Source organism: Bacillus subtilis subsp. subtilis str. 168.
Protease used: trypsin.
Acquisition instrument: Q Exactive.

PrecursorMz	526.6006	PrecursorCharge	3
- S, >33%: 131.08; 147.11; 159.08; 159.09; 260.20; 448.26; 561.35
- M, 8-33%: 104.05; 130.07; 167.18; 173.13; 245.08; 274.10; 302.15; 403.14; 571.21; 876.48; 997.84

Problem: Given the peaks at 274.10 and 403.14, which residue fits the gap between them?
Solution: The difference is 129.04, which corresponds to glutamate (E), residue mass 129.04.

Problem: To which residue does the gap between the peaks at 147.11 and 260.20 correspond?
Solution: A gap of 113.09 fits leucine or isoleucine (L/I), residue mass 113.08.

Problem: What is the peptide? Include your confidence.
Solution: SADEWLDTVLGMLK
P(correct): 0.99

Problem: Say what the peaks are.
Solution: 131.08 (a2); 448.26 (y4); 159.09 (immonium W); 561.35 (y5); 147.11 (y1); 159.08 (b2); 260.20 (y2); 302.15 (int LGM); 274.10 (b3); 571.21 (b5-H2O); 104.05 (immonium M); 876.48 (y8); 403.14 (b4)

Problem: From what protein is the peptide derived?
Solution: Transcription-repair-coupling factor (mfd, P37474), residues 1151 to 1164.

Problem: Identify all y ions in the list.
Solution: y1, y2, y4, y5 and y8.

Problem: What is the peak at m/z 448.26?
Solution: m/z: 448.26 | Ion: y4 | Description: the last 4 residues (GMLK), charge 1+

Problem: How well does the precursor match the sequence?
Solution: Since the calculated m/z is 526.6008, the error works out to -0.5 ppm.